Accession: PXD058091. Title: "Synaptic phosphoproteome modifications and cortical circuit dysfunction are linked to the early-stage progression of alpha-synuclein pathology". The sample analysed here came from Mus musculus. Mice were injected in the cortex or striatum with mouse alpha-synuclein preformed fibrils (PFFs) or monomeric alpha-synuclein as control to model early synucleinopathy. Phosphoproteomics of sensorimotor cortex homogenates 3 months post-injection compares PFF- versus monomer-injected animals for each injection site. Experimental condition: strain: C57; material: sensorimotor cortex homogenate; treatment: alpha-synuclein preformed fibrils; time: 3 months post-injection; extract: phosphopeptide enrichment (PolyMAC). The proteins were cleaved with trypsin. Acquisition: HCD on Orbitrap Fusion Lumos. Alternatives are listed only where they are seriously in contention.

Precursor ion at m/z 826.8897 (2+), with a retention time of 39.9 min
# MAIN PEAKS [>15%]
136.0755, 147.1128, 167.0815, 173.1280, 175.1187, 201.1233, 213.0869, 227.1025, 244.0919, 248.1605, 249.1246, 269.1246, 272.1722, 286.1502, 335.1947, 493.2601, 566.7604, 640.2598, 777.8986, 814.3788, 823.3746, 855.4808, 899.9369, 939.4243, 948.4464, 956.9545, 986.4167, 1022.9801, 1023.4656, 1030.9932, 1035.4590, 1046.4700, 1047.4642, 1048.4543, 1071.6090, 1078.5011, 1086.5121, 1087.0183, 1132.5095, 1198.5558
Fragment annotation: 175.1187 y1+ | 244.0919 GEG internal | 269.1246 b2-NH3+ | 286.1502 b2+ | 777.8986 prec-H3PO4++ | 986.4167 b10+
Interpretation: ERPGSTGEGDLVS[Phospho]LR
Reliability: 90%
Monoisotopic mass: 1651.7567 Da
Mass error: +4.9 ppm
Share of listed intensity explained: 21%
Cleavages seen: 3 of 14
Observed mass: 1651.765 Da